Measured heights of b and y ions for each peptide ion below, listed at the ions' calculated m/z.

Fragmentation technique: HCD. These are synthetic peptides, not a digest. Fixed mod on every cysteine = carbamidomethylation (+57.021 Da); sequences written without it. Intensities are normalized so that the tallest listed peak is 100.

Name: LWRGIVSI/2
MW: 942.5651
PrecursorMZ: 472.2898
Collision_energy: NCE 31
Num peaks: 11
132.102 59 y1
219.134 100 y2
363.227 2 b6++
406.742 5 b7++
456.272 10 b3
513.293 13 b4
626.377 70 b5
644.409 13 y6
725.446 94 b6
812.478 52 b7
830.488 23 y7

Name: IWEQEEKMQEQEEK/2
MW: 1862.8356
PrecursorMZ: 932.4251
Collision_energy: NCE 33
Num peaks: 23
147.113 20 y1
276.155 29 y2
300.171 100 b2
405.198 22 y3
429.213 22 b3
533.257 27 y4
557.272 10 b4
662.299 24 y5
686.314 12 b5
718.322 12 y11++
782.843 41 y12++
790.358 24 y6
794.851 7 b12++
875.883 68 y13++
921.398 66 y7
1049.493 44 y8
1074.492 15 b8
1178.536 49 y9
1202.551 7 b9
1307.578 34 y10
1331.594 10 b10
1435.637 22 y11
1564.680 49 y12

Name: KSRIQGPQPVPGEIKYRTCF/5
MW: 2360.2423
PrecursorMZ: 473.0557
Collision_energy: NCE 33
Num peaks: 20
166.086 3 y1
299.175 4 b8+++
326.117 1 y2
335.703 14 b6++
384.230 15 b7++
424.213 3 y10+++
437.716 2 y6++
448.259 100 b8++
494.258 2 y7++
496.785 8 b9++
558.779 1 y8++
583.266 2 y4
587.290 6 y9++
613.378 2 b5
635.816 50 y10++
670.399 1 b6
746.329 7 y5
874.424 6 y6
987.508 3 y7
1173.572 2 y9

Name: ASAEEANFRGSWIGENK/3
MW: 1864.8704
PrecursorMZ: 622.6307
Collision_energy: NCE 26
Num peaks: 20
131.081 18 y2++
147.113 1 y1
159.076 24 b2
230.114 1 b3
261.156 5 y2
359.156 5 b4
373.695 1 y6++
447.220 6 y4
488.199 2 b5
523.773 1 y9++
560.304 4 y5
597.307 4 y10++
654.328 14 y11++
689.847 36 y12++
746.383 3 y6
754.368 67 y13++
818.889 78 y14++
854.408 100 y15++
890.437 1 y8
897.924 29 y16++

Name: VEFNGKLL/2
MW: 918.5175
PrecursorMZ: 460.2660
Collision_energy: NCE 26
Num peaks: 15
132.102 16 y1
229.118 99 b2
245.186 10 y2
346.211 9 y6++
373.281 4 y3
376.187 3 b3
394.719 2 b7++
410.732 1 y7++
430.302 14 y4
544.345 19 y5
547.251 1 b5
675.346 4 b6
691.414 100 y6
788.430 10 b7
820.456 29 y7

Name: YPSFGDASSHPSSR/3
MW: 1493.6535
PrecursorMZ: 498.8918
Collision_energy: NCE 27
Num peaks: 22
223.622 8 y4++
261.123 18 b2
292.151 5 y5++
335.667 3 y6++
348.155 5 b3
349.183 3 y3
379.183 3 y7++
414.702 18 y8++
446.236 74 y4
472.215 6 y9++
500.726 46 y10++
525.220 5 b10++
574.260 46 y11++
583.295 8 y5
617.776 100 y12++
666.302 40 y13++
670.327 8 y6
757.359 9 y7
828.396 6 y8
912.373 3 b9
943.423 2 y9
1000.444 9 y10